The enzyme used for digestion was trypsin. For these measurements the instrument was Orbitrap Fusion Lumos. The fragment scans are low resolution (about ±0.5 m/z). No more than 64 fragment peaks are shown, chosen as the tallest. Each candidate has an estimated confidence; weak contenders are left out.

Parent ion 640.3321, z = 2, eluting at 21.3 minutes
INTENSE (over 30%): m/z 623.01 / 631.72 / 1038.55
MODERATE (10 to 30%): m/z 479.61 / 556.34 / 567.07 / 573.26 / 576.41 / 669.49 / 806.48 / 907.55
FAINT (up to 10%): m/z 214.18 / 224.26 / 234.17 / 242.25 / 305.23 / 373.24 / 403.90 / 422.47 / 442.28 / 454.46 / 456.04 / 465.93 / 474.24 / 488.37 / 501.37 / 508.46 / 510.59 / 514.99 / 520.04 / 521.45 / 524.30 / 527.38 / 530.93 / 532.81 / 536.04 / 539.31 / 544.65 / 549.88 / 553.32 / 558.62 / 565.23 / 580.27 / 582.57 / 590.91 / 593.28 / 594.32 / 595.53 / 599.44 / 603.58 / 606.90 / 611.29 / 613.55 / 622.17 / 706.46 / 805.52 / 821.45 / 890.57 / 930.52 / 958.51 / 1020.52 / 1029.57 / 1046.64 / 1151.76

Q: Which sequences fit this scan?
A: QLMTHINHASK (99%)

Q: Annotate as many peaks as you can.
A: 234.17 [y2 +SK], 305.23 [y3 +A], 442.28 [y4 +H], 556.34 [y5 +N], 669.49 [y6 +I], 806.48 [y7 +H], 907.55 [y8 +T], 1038.55 [y9 +M], 1151.76 [y10 +L], 576.41 [y10++], 242.25 [b2 +QL], 373.24 [b3 +M], 474.24 [b4 +T], 611.29 [b5 +H], 1046.64 [b9], 539.31 [y5-NH3], 890.57 [y8-NH3], 1020.52 [y9-H2O], 224.26 [b2-H2O], 593.28 [b5-H2O], 594.32 [b5-NH3], 706.46 [b6-H2O], 821.45 [b7-NH3], 958.51 [b8-NH3], 1029.57 [b9-NH3], 514.99 [b9-H2O++], 214.18 [a2], 631.72 [prec-H2O++]

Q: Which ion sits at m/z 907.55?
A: The ion y8 gives the peak at m/z 907.55; it corresponds to the last 8 residues (THINHASK), charge 1+.

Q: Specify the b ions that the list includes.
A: b2, b3, b4, b5 and b9.

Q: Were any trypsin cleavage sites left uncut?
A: No, none.

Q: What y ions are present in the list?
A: y2, y3, y4, y5, y6, y7, y8, y9 and y10.